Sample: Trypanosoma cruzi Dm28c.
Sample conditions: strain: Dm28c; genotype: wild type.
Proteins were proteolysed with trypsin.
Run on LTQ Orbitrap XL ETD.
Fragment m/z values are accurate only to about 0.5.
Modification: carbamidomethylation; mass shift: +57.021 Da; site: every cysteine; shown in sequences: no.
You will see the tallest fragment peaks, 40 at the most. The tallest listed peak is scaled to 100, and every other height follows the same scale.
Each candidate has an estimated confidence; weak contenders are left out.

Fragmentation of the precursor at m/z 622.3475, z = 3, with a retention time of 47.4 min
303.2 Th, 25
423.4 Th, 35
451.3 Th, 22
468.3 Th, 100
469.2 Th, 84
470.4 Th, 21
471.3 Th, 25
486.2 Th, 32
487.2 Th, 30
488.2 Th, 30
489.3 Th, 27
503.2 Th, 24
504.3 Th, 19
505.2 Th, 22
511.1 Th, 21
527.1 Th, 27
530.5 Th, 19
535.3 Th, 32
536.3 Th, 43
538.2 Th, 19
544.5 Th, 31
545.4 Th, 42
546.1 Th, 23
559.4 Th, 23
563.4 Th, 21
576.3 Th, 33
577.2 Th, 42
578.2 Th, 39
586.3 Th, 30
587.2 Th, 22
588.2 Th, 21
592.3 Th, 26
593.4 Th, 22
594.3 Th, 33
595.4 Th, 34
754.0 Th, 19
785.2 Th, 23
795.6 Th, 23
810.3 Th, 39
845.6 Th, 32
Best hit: KLEVPVQPEPGFVGVNR
Estimated probability: 90%
Mods: none | Formula: C85H137N23O24 | Theoretical neutral mass: 1864.0207 Da | Error: -0.0 ppm | Matched intensity: 12% | Cleavages seen: 4 of 16 | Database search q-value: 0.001 | Protein: Flagellar radial spoke component (TCDM_07764, V5BDZ5) | Protein positions: 263-279 | Measured neutral mass: 1864.021 Da
What each peak is: 423.4 is y8++ | 511.1 is b9++ | 536.3 is y10++ | 544.5 is y5 | 559.4 is b10++